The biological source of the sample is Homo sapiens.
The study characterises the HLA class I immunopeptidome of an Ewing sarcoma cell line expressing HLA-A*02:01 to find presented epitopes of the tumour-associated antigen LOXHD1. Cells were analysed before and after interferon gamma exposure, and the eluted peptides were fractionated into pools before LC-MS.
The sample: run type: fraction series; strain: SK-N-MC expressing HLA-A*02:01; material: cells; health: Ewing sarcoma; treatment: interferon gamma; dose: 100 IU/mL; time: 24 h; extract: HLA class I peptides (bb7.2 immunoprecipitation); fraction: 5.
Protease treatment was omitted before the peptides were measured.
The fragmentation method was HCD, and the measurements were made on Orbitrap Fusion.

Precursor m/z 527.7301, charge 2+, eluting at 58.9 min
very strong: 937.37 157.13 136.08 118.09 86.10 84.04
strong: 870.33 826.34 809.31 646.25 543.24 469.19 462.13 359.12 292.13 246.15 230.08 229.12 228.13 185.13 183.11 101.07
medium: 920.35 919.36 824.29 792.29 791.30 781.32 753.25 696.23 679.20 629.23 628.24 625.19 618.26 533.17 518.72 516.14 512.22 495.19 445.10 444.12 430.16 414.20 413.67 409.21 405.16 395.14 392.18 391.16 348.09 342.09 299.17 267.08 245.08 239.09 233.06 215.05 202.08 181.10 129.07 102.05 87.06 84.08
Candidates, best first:
  AINDECYQV (99%)
Modified residues: none
Elemental formula: C44H67N11O17S
Theoretical neutral mass: 1053.4437 Da
Error: +1.8 ppm
Explained intensity: 83%
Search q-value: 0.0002
Protein's organism: Homo sapiens
Observed mass: 1053.446 Da
Order not shown by the fragments: A1-I2
Fragment assignments: y1 = 118.09; y2 = 246.15; y3 = 409.21; y4 = 512.22; y7 = 870.33; b2 = 185.13; b3 = 299.17; b4 = 414.20; b5 = 543.24; b6 = 646.25; b7 = 809.31; b8 = 937.37; y2-H2O = 228.13; y2-NH3 = 229.12; y3-NH3 = 392.18; y4-NH3 = 495.19; b6-H2O = 628.24; b6-NH3 = 629.23; b7-H2O = 791.30; b7-NH3 = 792.29; b8-H2O = 919.36; b8-NH3 = 920.35; a2 = 157.13; a6 = 618.26; a7 = 781.32; precursor-H2O++ = 518.72; internal-ND-CO = 202.08; internal-EC-H2O = 215.05; internal-ND = 230.08; internal-EC = 233.06; internal-CY-CO = 239.09; internal-DE = 245.08; internal-CY = 267.08; internal-YQ = 292.13; internal-DEC = 348.09; internal-NDE = 359.12; internal-CYQ = 395.14; internal-NDEC = 462.13; imm(E-H2O) = 84.04; imm(L/I) = 86.10; imm(N) = 87.06; imm(Q) = 101.07; imm(E) = 102.05; imm(Y) = 136.08